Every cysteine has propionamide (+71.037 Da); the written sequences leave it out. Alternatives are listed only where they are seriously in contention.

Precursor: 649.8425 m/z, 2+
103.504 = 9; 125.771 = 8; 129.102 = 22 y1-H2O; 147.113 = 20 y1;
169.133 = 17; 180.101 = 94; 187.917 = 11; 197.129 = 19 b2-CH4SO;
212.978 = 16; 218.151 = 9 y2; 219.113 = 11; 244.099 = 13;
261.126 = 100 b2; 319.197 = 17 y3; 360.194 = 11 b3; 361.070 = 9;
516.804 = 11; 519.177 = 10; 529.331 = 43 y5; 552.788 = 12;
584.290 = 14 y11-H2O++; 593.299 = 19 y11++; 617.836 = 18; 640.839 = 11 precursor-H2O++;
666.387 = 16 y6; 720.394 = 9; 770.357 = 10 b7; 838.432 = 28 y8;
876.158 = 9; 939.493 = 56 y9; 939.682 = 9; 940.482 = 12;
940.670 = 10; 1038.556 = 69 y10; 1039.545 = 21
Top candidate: IM[Oxidation]VTGDHPITAK (prob. 0.99)
Mods: oxidation on M2 | Theoretical neutral mass: 1297.6700 Da | Mass error: +0.3 ppm | Explained intensity: 60% | Bond coverage: 9 of 11 | Measured neutral mass: 1297.670 Da

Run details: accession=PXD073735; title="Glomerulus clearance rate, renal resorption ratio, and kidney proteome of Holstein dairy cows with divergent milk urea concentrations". Species sampled: Bos taurus. Sample details: strain: German Holstein; material: kidney cortex and medulla; medium: total mixed ration, 15% crude protein. The proteins had been digested by trypsin. Instrument of acquisition: Q Exactive HF.